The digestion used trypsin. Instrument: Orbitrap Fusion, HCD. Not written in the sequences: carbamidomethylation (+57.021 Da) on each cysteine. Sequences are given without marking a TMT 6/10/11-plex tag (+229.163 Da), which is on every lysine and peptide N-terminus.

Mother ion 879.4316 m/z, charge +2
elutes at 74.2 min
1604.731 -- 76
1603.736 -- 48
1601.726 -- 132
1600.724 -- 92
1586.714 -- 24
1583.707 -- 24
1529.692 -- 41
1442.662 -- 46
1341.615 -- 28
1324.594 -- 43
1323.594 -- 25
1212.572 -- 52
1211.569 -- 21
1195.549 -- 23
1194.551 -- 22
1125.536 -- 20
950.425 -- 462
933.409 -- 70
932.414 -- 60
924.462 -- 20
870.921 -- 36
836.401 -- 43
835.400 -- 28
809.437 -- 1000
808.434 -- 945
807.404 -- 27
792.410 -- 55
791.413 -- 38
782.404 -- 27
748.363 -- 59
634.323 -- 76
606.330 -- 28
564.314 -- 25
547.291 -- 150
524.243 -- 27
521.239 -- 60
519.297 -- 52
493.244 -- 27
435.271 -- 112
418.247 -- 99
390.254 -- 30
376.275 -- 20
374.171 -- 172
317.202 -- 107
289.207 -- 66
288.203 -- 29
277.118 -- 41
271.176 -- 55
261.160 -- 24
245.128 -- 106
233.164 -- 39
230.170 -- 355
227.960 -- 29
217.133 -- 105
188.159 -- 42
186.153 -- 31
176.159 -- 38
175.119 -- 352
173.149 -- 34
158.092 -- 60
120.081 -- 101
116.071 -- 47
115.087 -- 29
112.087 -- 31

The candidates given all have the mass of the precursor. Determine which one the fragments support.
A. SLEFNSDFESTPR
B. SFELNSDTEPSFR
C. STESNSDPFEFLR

C, namely STESNSDPFEFLR. Per candidate, the matched b and y ions number 2 for A, 2 for B and 15 for C.

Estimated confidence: 99%
Fragment matches: 112.087 is immonium R-NH3 | 120.081 is immonium F | 158.092 is y1-NH3 | 175.119 is y1 | 217.133 is int(PF-CO) | 230.170 is intact tag | 233.164 is int(FL-CO) | 245.128 is int(PF) | 261.160 is int(FL) | 271.176 is y2-NH3 | 277.118 is int(FE) | 288.203 is y2 | 289.207 is a1 | 317.202 is b1 | 374.171 is int(PFE) | 390.254 is a2 | 418.247 is b2 | 435.271 is y3 | 519.297 is a3 | 521.239 is int(PFEF) | 547.291 is b3 | 564.314 is y4 | 606.330 is a4 | 634.323 is b4 | 748.363 is b5 | 791.413 is y6-NH3 | 807.404 is a6 | 808.434 is y6 | 835.400 is b6 | 870.921 is parent-NH3^2 | 932.414 is b7-H2O | 950.425 is b7 | 1194.551 is b9 | 1195.549 is b9 iso1 | 1211.569 is y10 | 1323.594 is b10